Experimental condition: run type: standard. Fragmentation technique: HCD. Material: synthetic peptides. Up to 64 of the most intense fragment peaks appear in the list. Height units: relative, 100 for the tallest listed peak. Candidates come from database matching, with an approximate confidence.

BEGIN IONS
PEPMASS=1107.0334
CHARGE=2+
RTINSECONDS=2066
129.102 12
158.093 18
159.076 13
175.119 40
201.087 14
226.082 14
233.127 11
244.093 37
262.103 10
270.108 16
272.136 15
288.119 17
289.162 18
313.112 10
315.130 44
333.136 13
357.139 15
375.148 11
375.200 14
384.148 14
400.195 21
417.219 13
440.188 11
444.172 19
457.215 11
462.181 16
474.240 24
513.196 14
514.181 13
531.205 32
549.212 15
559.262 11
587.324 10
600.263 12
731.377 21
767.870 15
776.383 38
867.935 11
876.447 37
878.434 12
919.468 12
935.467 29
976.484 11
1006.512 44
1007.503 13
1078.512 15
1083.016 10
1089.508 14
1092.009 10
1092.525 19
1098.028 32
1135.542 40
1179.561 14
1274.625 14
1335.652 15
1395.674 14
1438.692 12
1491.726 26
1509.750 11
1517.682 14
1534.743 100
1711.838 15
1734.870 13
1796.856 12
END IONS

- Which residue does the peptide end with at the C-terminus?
  R, that is, arginine.

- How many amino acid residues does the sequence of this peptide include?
  22 amino acid residues.

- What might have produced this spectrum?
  {"SSSAESIPYREAGFGSLGQGGR": "near certain, 99%"}

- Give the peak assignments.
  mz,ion
1534.743,y_15-NH3
315.130,b_4-H2O
1006.512,y_11
1135.542,y_12
175.119,y_1
776.383,y_15^2
244.093,b_3-H2O
876.447,y_17^2
1098.028,precursor-H2O^2
531.205,b_6-H2O
935.467,y_10
474.240,y_5
731.377,y_8
400.195,y_4-NH3
444.172,b_5-H2O
289.162,y_3
158.093,y_1-NH3
288.119,internal SAE
462.181,b_5
270.108,internal SAE-H2O
1078.512,b_10
549.212,b_6
272.136,y_3-NH3
767.870,y_15-NH3^2
201.087,internal AE
1274.625,y_13-NH3
417.219,y_4
333.136,b_4
1734.870,y_17-NH3
159.076,internal SA
878.434,y_9
1796.856,b_18
976.484,y_19^2
457.215,y_5-NH3
375.148,internal SSAE
559.262,y_12-H2O^2
867.935,y_17-NH3^2
587.324,y_6
262.103,b_3

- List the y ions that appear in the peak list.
  y1, y3, y4, y5, y6, y8, y9, y10, y11, y12, y15, y17 and y19.

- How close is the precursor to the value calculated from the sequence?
  Taking 1107.0327 as the calculated m/z, the error equals +0.6 ppm.

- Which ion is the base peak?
  That's y_15-NH3 at m/z 1534.743, in other words the last 15 residues (PYREAGFGSLGQGGR), charge 1+ after loss of ammonia.